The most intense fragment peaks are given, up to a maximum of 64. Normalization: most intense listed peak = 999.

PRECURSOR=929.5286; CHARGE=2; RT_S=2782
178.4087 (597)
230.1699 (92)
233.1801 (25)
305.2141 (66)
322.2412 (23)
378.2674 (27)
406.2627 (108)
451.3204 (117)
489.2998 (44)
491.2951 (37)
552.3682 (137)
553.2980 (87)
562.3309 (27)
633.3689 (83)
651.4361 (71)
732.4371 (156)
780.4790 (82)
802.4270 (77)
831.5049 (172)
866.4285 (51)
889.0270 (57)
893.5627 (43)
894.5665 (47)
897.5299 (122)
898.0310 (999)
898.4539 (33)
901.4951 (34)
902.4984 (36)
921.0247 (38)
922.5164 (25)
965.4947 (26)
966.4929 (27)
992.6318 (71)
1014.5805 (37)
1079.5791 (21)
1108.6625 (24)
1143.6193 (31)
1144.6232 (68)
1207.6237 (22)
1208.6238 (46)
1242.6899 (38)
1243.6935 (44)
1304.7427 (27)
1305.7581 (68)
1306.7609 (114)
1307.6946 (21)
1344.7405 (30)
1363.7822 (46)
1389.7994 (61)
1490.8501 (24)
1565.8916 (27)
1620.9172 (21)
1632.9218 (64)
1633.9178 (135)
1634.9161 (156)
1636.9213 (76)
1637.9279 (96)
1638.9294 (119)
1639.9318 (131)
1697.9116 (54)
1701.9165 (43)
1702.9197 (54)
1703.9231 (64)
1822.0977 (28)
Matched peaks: y1 (451.3204); y2 (552.3682); y3 (651.4361); y4 (780.4790); y5 (893.5627); y6 (992.6318); y9 (1305.7581); b1 (406.2627); b2 (553.2980); b5 (866.4285); b6 (965.4947); b8 (1207.6237); b2-CH4SO (489.2998); b5-CH4SO (802.4270); b6-CH4SO (901.4951); b7-CH4SO (1014.5805); b8-CH4SO (1143.6193); b9-CH4SO (1242.6899); a1 (378.2674); p-CH4SO^2 (897.5299); tag ion (305.2141); y5 isotope (894.5665); b6-CH4SO isotope (902.4984); b6 isotope (966.4929); b9-CH4SO isotope (1243.6935)
Suggested sequence: [+304.2071]-TM[+15.9949]PTDVLEVTK[+304.2071]
Probability: 99%
Mods: a TMTpro tag on the N-terminus, oxidation on M2 and a TMTpro tag on K11
Elemental formula: C69[13C]14H142N14[15N]4O26S
Precursor error: +0.6 ppm
Explained intensity: 28%
Bond coverage: 8 of 10
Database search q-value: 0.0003
Order taken from the database: P3-D5

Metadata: Sample origin: Homo sapiens. The sample: strain: HCT116; material: cell lysate; extract: soluble fraction after 48-58 °C heat gradient; multiplexed treatments: water control, O-acetyl-ADP-ribose, ADP-ribose, nicotinamide, NAD, AMP (1 mM each). Proteolysis: trypsin. Run on Orbitrap Fusion Lumos, fragmented with HCD.